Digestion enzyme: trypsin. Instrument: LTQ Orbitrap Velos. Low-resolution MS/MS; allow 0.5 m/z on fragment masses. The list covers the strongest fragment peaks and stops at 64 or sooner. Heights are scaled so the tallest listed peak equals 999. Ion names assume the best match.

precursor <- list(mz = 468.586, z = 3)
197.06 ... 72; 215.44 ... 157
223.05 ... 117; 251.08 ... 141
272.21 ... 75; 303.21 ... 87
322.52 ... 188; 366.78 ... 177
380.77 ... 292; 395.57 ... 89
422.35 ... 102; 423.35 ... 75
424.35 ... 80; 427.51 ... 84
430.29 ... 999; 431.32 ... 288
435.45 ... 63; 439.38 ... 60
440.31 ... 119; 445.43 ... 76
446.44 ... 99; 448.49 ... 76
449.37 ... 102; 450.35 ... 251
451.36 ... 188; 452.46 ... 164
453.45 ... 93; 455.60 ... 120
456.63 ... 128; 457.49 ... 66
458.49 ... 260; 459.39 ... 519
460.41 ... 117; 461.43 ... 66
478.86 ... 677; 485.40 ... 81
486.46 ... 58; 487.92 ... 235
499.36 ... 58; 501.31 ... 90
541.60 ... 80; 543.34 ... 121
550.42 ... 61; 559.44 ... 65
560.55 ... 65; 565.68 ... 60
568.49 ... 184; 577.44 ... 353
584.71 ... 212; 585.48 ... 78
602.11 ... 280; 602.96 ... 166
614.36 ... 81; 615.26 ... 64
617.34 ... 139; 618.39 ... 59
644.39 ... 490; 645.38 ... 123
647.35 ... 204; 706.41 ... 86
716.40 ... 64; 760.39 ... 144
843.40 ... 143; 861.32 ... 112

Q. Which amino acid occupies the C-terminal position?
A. R = arginine.

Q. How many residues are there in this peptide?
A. It contains 13 residues.

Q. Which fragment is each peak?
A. 430.29 (y4); 543.34 (y5 +L); 272.21 (y5^2+); 644.39 (y6 +T); 485.40 (y9^2+ +DPI); 577.44 (y11^2+ +AI); 251.08 (b2 +SY); 550.42 (b5 +AID); 647.35 (b6 +P); 760.39 (b7 +I); 380.77 (b7^2+); 487.92 (b9^2+ +TL); 843.40 (b8-H2O); 422.35 (b8-H2O^2+); 478.86 (b9-H2O^2+); 223.05 (a2); 645.38 (y6 isotope)

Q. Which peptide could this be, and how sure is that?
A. SYAIDPITLPSAR
Conf.: firm

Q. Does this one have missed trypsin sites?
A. No missed cleavages.